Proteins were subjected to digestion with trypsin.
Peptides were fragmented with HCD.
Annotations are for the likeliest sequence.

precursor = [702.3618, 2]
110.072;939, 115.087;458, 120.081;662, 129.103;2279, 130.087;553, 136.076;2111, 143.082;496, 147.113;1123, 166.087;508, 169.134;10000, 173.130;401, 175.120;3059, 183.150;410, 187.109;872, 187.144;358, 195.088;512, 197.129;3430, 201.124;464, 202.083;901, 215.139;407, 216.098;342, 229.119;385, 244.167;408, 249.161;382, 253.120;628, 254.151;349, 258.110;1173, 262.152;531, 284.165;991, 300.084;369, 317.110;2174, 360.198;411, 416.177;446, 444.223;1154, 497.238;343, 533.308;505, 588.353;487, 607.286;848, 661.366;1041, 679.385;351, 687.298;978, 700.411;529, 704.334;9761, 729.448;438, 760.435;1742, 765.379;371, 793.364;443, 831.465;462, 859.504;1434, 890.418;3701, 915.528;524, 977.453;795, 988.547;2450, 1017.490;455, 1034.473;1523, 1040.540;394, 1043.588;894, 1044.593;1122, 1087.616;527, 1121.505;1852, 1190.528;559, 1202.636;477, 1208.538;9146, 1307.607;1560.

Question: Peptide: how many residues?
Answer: Length: 13 residues.

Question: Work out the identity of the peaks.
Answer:
175.12,y1+ +R
533.31,y5+
661.37,y6+ +Q
760.44,y7+ +V
859.50,y8+ +V
988.55,y9+ +E
1087.62,y10+ +V
1202.64,y11+ +D
202.08,b2+ +SN
317.11,b3+ +D
416.18,b4+ +V
300.08,b3-NH3+

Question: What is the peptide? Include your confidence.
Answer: SNDVEVVQSTGLR
Est. probability: 0.99
Runners-up: nothing close

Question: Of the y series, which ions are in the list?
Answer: y1, y5, y6, y7, y8, y9, y10 and y11.